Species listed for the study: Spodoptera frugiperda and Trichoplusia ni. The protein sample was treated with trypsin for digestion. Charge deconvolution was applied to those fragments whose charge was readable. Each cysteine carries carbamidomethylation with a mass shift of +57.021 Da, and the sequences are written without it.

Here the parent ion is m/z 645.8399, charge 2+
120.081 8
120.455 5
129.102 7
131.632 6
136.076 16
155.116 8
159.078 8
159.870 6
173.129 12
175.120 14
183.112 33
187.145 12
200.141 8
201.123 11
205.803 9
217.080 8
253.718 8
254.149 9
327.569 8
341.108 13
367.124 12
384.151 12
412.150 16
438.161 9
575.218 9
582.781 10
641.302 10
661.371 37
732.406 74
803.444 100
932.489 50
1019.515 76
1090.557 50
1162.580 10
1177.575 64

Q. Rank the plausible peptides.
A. LSASEAAEMILR - secure

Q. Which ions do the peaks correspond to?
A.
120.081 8 unknown
120.455 5 unknown
129.102 7 unknown
131.632 6 unknown
136.076 16 unknown
155.116 8 unknown
159.078 8 int(SA)
159.870 6 unknown
173.129 12 a2
175.120 14 y1
183.112 33 b2-H2O
187.145 12 unknown
200.141 8 unknown
201.123 11 b2
205.803 9 unknown
217.080 8 int(SE)
253.718 8 unknown
254.149 9 b3-H2O
327.569 8 unknown
341.108 13 unknown
367.124 12 unknown
384.151 12 unknown
412.150 16 unknown
438.161 9 unknown
575.218 9 unknown
582.781 10 unknown
641.302 10 unknown
661.371 37 y5
732.406 74 y6
803.444 100 y7
932.489 50 y8
1019.515 76 y9
1090.557 50 y10
1162.580 10 unknown
1177.575 64 unknown